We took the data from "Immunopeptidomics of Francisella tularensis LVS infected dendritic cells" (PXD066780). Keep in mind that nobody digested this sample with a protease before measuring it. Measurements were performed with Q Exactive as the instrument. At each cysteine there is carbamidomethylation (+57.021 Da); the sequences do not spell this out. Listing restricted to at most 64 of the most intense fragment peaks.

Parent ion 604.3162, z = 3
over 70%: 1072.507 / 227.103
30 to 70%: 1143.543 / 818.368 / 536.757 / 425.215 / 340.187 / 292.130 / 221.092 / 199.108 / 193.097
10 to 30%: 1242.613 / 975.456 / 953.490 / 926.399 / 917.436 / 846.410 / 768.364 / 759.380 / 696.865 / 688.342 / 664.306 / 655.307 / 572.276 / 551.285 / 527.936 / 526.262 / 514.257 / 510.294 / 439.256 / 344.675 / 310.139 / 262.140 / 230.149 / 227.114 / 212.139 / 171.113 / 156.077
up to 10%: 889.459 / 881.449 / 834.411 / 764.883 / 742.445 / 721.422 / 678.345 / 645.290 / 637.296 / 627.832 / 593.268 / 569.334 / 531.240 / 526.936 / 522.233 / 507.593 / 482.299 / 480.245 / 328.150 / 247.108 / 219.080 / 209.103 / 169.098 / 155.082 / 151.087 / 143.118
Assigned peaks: y2 at 262.140; y4 at 480.245; y5 at 551.285; y6 at 688.342; y6(2+) at 344.675; y7 at 759.380; y8 at 846.410; y9 at 975.456; y10 at 1072.507; y10(2+) at 536.757; y11 at 1143.543; y11(2+) at 572.276; y12 at 1242.613; y15(3+) at 527.936; b2 at 230.149; b5 at 569.334; b2-H2O at 212.139; b7-H2O at 721.422; internal TPE-H2O at 310.139; internal TPE at 328.150; internal PEI at 340.187; internal PEIV at 439.256; internal PEIVA at 510.294; internal PESAH at 522.233; internal PESAHA at 593.268
Ranking:
1) KTPEIVAPESAHAAFDK, probability 99%
Elemental formula: C81H127N21O26 | Explained intensity: 43% | Cleavages seen: 11 of 16 | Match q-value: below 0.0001 | Source protein: Sphingosine-1-phosphate lyase 1 (Sgpl1, Q8R0X7) | Location: 231-247 | Protein's organism: Mus musculus | Neutral mass: 1809.927 Da